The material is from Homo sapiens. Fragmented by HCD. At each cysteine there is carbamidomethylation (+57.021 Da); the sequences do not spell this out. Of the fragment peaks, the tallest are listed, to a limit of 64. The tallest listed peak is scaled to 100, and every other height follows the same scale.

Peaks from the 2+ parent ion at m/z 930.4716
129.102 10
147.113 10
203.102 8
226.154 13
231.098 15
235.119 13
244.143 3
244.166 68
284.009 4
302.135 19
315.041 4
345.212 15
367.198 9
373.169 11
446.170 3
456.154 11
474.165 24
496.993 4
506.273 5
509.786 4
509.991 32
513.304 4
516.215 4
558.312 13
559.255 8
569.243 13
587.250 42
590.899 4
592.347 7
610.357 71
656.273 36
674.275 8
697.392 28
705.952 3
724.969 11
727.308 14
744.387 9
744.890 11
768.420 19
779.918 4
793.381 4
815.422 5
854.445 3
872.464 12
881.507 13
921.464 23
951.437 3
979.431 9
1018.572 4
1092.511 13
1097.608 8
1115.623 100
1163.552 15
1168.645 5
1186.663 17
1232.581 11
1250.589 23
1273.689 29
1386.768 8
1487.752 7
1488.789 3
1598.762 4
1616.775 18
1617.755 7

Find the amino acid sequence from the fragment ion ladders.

The neutral mass of the precursor (m/z 930.4716, 2+) is 1858.929 Da.

y series, C-terminal end first, starting from the mass of water plus a proton (19.018):
y1 147.113: +128.095 = K
y2 244.166: +97.053 = P
y3 345.212: +101.046 = T
y5 513.304: +168.092 = perhaps A + P (order unknown)
y6 610.357: +97.053 = P
y7 697.392: +87.035 = S
y8 768.420: +71.028 = A
y9 881.507: +113.087 = L/I
y10 1018.572: +137.065 = H
y11 1115.623: +97.051 = P
y12 1186.663: +71.040 = A
y13 1273.689: +87.026 = S
y14 1386.768: +113.079 = L/I
Subtracting the last y ion from MH+: 473.17 = a gap, not read here

b ladder, starting at 1.007 for a proton, read from the N-terminus:
b? 474.165: +473.158 = a gap, not read here
b? 587.250: +113.085 = L/I
b? 674.275: +87.025 = S
b? 979.431: +305.156 = a gap, not read here
b? 1092.511: +113.080 = L/I
b? 1163.552: +71.041 = A
b? 1250.589: +87.037 = S
b? 1616.775: +366.186 = a gap, not read here
From the final b ion to the full peptide (MH+, water subtracted): 225.15 = perhaps K + P (order unknown)

So far the sequence reads [gap 473.158]LSAPHLASP[gap 168.092]TPK, with masses in place of the unread parts. Read L as L or I.

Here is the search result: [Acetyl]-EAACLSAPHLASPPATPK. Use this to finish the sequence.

473.158 = [Acetyl]-EAAC[Carbamidomethyl] (calculated 473.158)
168.092 = PA (calculated 168.090)
Total: 1858.925 Da calculated, 1858.929 Da from the precursor.

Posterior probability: 99%
Marked peaks:
y1-H2O	129.102
y1	147.113
y2-H2O	226.154
int(PH)	235.119
y2	244.166
y3	345.212
int(PPAT)	367.198
a4	446.170
b4-H2O	456.154
b4	474.165
int(PHLAS)	506.273
y10 2+	509.786
y5	513.304
y11 2+	558.312
a5	559.255
b5-H2O	569.243
b5	587.250
y6-H2O	592.347
y6	610.357
b6-H2O	656.273
b6	674.275
y7	697.392
b7-H2O	727.308
y8	768.420
y9	881.507
precursor-H2O 2+	921.464
a9	951.437
b9	979.431
y10	1018.572
b10	1092.511
y11-H2O	1097.608
y11	1115.623
b11	1163.552
y12-H2O	1168.645
y12	1186.663
b12-H2O	1232.581
b12	1250.589
y13	1273.689
y14	1386.768
b16-H2O	1598.762
b16	1616.775